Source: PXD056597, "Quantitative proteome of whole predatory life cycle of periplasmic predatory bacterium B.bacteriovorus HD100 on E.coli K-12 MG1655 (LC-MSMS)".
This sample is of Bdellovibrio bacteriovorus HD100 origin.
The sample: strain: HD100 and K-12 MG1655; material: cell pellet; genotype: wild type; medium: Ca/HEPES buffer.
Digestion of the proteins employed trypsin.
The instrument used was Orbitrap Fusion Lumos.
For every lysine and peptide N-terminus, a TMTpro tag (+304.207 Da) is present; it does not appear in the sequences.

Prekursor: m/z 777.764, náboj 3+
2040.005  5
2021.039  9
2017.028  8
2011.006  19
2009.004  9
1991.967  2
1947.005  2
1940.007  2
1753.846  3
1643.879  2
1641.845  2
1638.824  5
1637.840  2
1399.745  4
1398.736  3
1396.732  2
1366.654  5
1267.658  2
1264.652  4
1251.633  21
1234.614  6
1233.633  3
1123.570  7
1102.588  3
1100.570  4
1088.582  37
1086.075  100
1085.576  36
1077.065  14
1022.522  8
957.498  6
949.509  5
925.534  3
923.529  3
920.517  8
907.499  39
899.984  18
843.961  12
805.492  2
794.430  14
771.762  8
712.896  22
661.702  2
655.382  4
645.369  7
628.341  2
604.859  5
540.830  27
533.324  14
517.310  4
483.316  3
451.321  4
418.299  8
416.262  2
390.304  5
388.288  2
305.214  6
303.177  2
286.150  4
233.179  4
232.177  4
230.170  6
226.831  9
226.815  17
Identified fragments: 303.177 [y2 +QR], 416.262 [y3 +I], 517.310 [y4 +T], 645.369 [y5 +Q], 907.499 [y7 +YV], 1022.522 [y8 +D], 1123.570 [y9 +T], 1251.633 [y10 +Q], 1366.654 [y11 +D], 899.984 [y12(2+) +K], 957.498 [y13(2+) +D], 418.299 [b1 +L], 533.324 [b2 +D], 483.316 [b3(2+) +K], 540.830 [b4(2+) +D], 604.859 [b5(2+) +Q], 655.382 [b6(2+) +T], 712.896 [b7(2+) +D], 794.430 [b8(2+) +Y], 843.961 [b9(2+) +V], 286.150 [y2-NH3], 628.341 [y5-NH3], 1233.633 [y10-H2O], 1234.614 [y10-NH3], 949.509 [b11-H2O(2+)], 390.304 [a1], 771.762 [precursor-H2O(3+)], 305.214 [whole tag]
Top hit: LDKDQTDYVQTIQR 0.99
Modifications: only the fixed ones
Explained intensity: 44%
Bond coverage: 12 of 13
Organism: Bdellovibrio bacteriovorus
Order not fixed by the main ion series: Q13-R14